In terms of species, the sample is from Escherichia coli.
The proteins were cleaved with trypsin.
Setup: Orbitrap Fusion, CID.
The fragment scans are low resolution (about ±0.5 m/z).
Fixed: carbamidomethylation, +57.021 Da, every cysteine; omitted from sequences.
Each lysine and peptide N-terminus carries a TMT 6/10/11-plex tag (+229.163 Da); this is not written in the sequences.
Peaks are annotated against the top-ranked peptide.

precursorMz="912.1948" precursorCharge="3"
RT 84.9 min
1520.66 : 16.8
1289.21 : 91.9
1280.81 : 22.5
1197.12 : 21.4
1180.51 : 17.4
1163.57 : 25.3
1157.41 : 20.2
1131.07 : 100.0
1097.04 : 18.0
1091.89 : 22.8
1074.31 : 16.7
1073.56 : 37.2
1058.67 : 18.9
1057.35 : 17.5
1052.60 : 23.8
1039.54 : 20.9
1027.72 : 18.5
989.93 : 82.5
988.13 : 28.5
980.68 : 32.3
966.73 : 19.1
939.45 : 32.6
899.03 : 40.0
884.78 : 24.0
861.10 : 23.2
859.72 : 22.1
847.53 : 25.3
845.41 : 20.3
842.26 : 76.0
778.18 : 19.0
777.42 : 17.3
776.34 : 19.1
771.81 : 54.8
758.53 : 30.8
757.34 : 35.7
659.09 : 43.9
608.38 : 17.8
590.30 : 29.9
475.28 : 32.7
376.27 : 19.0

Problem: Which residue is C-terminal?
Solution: K, lysine.

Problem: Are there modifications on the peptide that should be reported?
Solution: Nope.

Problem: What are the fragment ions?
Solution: b16 2+ 1131.07, y13 2+ 989.93, b11 2+ 842.26, b12 2+ 899.03, b15 2+ 1073.56, b5 757.34, y2 475.28, y6 939.45, y3 590.30, y8-H2O 1163.57, y7 1052.60, y17 2+ 1197.12, y5 776.34, y1 376.27, y15 2+ 1097.04, b7 2+ 608.38, b17 2+ 1180.51

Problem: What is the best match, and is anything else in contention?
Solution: LAEVDTKPQLEIYADDVK
Confidence in the match: high

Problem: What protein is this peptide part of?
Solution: Iron-sulfur cluster assembly protein SufD (sufD, P77689), residues 340 to 357.

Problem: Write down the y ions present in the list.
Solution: y1, y2, y3, y5, y6, y7, y13, y15 and y17.